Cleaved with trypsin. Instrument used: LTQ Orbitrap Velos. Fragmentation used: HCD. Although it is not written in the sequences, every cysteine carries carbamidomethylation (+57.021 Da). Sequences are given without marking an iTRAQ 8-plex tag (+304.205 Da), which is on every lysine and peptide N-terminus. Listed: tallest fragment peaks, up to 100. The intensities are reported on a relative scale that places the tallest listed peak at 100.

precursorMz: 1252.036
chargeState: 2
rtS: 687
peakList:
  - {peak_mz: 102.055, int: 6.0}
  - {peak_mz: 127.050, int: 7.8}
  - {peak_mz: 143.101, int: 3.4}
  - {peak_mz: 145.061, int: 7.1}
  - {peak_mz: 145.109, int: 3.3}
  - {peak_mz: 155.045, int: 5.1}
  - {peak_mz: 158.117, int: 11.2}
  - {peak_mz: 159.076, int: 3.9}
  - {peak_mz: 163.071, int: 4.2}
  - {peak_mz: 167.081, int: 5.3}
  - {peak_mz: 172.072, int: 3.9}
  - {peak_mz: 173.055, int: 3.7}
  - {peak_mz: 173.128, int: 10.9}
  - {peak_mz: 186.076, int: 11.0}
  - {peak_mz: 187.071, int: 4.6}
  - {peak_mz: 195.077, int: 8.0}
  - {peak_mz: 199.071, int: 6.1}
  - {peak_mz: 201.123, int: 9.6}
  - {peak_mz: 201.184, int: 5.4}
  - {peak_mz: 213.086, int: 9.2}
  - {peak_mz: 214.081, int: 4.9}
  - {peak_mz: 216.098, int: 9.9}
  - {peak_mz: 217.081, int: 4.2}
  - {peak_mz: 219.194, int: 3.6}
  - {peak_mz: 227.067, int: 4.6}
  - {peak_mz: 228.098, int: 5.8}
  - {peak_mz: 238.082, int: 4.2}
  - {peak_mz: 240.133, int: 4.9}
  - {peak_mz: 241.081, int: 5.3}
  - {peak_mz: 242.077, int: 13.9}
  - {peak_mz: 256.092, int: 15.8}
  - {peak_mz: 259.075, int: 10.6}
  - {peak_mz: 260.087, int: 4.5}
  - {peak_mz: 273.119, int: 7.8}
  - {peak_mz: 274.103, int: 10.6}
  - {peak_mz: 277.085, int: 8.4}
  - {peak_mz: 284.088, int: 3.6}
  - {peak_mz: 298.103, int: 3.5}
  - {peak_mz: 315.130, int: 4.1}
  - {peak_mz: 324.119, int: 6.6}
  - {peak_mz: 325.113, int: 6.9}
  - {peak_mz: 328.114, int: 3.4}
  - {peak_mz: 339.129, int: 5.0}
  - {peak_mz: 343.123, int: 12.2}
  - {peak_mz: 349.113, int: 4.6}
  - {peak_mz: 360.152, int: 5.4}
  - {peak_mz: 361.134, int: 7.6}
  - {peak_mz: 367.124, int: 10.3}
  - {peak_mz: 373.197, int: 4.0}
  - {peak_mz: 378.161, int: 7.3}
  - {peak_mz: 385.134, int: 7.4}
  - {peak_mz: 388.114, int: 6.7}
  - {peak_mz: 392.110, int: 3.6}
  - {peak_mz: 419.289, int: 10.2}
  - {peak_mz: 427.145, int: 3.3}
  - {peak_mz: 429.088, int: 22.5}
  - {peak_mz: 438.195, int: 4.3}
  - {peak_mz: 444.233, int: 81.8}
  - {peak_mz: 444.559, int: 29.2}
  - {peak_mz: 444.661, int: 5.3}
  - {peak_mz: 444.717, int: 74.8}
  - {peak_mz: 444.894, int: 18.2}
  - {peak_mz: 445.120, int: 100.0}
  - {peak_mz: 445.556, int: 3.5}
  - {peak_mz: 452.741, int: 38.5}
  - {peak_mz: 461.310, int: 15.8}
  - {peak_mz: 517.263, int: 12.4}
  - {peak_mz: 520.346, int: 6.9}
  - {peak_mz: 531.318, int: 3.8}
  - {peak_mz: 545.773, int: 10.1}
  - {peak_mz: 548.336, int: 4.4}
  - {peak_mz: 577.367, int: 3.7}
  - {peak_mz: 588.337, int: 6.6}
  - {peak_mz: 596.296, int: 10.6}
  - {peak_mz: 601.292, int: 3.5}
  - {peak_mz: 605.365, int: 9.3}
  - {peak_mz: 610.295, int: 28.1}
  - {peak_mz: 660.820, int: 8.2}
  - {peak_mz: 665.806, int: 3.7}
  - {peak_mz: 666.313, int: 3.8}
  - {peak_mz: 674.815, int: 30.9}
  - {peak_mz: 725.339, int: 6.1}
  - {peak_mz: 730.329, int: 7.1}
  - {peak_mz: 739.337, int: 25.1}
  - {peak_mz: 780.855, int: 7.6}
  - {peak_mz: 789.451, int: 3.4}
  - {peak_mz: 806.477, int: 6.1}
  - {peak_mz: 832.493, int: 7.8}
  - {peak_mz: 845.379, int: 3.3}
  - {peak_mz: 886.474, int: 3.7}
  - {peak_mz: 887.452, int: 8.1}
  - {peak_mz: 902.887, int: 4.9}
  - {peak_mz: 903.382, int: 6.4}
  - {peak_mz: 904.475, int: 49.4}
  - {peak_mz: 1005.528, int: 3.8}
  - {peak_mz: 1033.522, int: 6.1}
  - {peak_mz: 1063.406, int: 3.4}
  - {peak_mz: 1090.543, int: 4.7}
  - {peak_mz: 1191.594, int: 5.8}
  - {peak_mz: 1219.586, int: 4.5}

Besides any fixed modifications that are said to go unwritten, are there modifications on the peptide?
Yes: oxidation on M12.

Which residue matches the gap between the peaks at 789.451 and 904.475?
Measured gap 115.024 versus residue mass 115.027: a match to aspartate (D).

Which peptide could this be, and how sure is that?
RSGPSDEGEEEM(+15.99)EDGTVTNGS
ID confidence: 0.99

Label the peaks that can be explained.
E immonium 102.06 | y2-H2O 145.06 | y2 163.07 | int(DGT-H2O) 256.09 | y3-NH3 260.09 | int(TNG) 273.12 | int(DGT) 274.10 | y4-H2O 360.15 | y4-NH3 361.13 | y4 378.16 | int(M(+15.99)ED) 392.11 | b1 461.31 | a2 520.35 | b2-NH3 531.32 | a3 577.37 | b3-NH3 588.34 | b3 605.37 | b10-H2O^2 665.81 | b10-H2O^2+i 666.31 | b10^2 674.82 | b11-H2O^2 730.33 | b11^2 739.34 | b5 789.45 | b6-H2O 886.47 | b6-NH3 887.45 | b6 904.48 | a7 1005.53 | b7 1033.52 | b8 1090.54 | a9 1191.59 | b9 1219.59

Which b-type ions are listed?
b1, b3, b5, b6, b7, b8, b9, b10 and b11.

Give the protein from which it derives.
Small nuclear ribonucleoprotein polypeptide A' (Snrpa1, A0A8I6AMZ5, Rattus norvegicus), residues 239 to 259.